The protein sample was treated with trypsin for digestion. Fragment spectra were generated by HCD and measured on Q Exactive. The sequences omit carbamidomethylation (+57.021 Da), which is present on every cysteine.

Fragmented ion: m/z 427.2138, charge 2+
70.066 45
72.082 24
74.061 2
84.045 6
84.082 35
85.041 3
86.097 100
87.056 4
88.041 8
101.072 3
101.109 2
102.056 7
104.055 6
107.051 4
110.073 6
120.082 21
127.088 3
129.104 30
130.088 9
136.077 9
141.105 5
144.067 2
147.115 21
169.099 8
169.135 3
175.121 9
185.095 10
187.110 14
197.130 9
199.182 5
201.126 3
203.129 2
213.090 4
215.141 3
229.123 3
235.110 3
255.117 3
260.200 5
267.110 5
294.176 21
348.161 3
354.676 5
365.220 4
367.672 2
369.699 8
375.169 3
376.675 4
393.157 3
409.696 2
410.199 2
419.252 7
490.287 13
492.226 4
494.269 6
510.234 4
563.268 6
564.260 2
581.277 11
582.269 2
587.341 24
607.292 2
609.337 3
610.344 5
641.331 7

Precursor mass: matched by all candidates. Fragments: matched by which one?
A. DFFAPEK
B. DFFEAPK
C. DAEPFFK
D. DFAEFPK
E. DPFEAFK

E: DPFEAFK. Matched ions (b and y): 2 for A, 2 for B, 3 for C, 2 for D and 7 for E.

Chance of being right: 0.99
Peak annotations:
70.066 imm(P)
84.082 imm(K-NH3)
129.104 y1-H2O
120.082 imm(F)
294.176 y2
147.115 y1
185.095 a2
130.088 y1-NH3
88.041 a1
369.699 y6²⁺
641.331 y5
102.056 imm(E)
494.269 y4
84.045 imm(E-H2O)
213.090 b2
365.220 y3
348.161 int(FEA)
101.109 imm(K)